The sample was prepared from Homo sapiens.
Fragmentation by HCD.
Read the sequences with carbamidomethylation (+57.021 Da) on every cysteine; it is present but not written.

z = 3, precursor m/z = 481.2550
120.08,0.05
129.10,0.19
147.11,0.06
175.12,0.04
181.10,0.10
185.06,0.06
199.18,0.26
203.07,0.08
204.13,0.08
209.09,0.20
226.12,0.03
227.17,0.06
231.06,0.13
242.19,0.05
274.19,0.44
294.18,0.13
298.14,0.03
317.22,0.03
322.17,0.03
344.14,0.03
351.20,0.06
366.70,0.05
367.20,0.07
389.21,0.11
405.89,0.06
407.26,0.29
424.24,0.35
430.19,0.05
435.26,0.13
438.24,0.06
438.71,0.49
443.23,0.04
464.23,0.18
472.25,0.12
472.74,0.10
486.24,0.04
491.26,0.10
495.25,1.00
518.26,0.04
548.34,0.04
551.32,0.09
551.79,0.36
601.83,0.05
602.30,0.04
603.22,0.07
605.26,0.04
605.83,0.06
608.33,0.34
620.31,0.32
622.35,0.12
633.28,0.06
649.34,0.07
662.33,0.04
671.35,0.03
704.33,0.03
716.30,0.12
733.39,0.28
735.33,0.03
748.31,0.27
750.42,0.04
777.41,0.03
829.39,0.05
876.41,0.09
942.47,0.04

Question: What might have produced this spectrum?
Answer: EPLIIKDDEDVR
ID confidence: 99%

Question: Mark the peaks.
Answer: y1 at 175.12, internal-LI-CO at 199.18, internal-DD-CO at 203.07, b2-H2O at 209.09, internal-LI at 227.17, internal-DD at 231.06, internal-IK at 242.19, y2 at 274.19, b3-H2O at 322.17, internal-EDV at 344.14, y3 at 389.21, y10(3+) at 405.89, y7-NH3(2+) at 430.19, b4-H2O at 435.26, y11(3+) at 438.24, y7(2+) at 438.71, y8-H2O(2+) at 486.24, y8(2+) at 495.25, y4 at 518.26, b5-H2O at 548.34, y9(2+) at 551.79, y10(2+) at 608.33, y5 at 633.28, y6 at 748.31, y7 at 876.41